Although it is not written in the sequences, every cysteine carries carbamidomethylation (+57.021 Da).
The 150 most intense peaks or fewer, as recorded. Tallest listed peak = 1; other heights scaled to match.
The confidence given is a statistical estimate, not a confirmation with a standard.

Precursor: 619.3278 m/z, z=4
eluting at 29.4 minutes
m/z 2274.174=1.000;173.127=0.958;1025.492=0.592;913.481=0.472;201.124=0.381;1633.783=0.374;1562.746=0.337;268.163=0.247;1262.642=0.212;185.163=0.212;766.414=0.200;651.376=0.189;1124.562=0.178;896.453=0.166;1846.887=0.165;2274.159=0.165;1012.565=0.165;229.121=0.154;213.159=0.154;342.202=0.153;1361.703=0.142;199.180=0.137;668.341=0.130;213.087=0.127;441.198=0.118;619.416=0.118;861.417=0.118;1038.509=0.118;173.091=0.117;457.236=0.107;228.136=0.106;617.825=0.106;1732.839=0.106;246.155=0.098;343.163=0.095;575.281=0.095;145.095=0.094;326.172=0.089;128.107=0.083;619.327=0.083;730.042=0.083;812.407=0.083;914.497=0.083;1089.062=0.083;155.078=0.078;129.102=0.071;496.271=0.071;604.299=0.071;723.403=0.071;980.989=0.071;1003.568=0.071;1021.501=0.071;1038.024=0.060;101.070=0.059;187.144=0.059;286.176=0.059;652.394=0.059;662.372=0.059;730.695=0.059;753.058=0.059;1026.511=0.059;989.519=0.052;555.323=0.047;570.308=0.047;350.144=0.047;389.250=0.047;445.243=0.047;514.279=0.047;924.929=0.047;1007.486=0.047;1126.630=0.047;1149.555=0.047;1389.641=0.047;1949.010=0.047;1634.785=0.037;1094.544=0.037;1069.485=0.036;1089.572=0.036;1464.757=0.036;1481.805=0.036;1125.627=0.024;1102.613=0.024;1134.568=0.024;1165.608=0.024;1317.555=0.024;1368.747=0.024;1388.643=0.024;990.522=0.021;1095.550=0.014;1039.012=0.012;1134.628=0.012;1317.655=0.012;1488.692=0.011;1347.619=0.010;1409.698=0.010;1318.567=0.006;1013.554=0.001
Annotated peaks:
mz,ion
389.250,y_3+
651.376,y_5+
766.414,y_6+
913.481,y_7+
457.236,y_7++
1012.565,y_8+
1125.627,y_9+
1481.805,y_12+
1949.010,y_16+
1089.062,y_18++
2274.174,y_19+
201.124,b_2+
570.308,b_15+++
129.102,y_1-H2O+
896.453,y_7-NH3+
1464.757,y_12-NH3+
173.127,a_2+
619.327,parent++++
326.172,int. PDI
441.198,int. PDID
101.070,Imm-Q
1089.572,y_18++ 13C
Plausible peptides:
1. TVPDIDSHKLDQLVFDYVNKK, 0.99
Modified residues: none
Chemical formula: C112H176N28O35
Calculated monoisotopic mass: 2473.2853 Da
Explained intensity: 39%
Bonds covered: 10 of 20
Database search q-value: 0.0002
Looks chimeric with: ATLLDLNVASEDEIKAWDKDAR [z=4] - b_2+ 173.091, y_2+ 246.155, b_3+ 286.176, y_7+ 861.417, y_8+ 989.519, y_13+ 1562.746, y_14+ 1633.783, y_15+ 1732.839, y_16+ 1846.887

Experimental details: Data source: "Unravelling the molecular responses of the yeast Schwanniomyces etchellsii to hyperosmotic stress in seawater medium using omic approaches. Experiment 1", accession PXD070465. Sample details: organism: Schwanniomyces etchellsii; strain: CECT 11406; material: yeast cells. Proteins were subjected to digestion with trypsin. The instrument was TripleTOF 6600+.